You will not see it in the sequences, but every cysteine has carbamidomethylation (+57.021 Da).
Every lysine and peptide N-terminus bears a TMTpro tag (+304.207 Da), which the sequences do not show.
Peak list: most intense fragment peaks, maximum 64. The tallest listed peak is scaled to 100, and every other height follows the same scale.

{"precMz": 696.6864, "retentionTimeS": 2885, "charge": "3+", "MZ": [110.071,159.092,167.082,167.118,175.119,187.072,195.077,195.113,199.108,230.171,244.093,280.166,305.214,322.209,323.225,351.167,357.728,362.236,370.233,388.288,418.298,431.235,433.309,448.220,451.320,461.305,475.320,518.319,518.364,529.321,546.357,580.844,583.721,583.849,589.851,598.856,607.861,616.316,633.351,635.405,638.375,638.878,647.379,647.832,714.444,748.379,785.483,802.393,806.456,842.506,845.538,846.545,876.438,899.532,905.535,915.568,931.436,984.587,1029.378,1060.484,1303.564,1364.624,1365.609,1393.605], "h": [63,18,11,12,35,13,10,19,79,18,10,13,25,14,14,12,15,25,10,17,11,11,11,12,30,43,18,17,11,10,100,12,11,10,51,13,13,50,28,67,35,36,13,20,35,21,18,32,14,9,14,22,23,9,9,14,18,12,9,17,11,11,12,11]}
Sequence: LGAPAAGGEEEWGQQQR, secure
Elemental formula: C83[13C]7H139N25[15N]2O30
Calculated mass: 2087.0357 Da
Mass error: +0.8 ppm
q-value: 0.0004
Source protein: Protein HEXIM1 (HEXIM1, O94992)
Taxon: Homo sapiens
Observed mass: 2087.037 Da
Residues the ladder does not order: P4-A5, G13-Q14
Peak assignments: 546.36: b3, 616.32: y5, 175.12: y1, 714.44: b5, 802.39: y6, 305.21: intact tag, 475.32: b2, 785.48: b6, 159.09: immonium W, 931.44: y7, 1060.48: y8, 1303.56: y11, 418.30: b1, 518.36: a3, 431.24: y3, 244.09: int. GGE, 899.53: b8, 842.51: b7

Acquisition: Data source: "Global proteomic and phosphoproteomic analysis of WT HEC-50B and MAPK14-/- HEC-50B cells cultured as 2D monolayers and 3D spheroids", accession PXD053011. The biological source of the sample is Homo sapiens. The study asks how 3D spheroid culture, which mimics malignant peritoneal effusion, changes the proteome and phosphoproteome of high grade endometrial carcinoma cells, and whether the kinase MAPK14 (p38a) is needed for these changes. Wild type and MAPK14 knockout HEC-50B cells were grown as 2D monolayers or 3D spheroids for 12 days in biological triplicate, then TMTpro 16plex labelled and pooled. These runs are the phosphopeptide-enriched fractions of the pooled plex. The sample: strain: HEC-50B; material: cells; time: 12 days culture; extract: phosphopeptides (Fe-NTA enrichment); mixed conditions: wild type and MAPK14 knockout, 2D monolayer and 3D spheroid; fraction: 2. The protease here was trypsin. Run on Orbitrap Exploris 480, fragmented with HCD.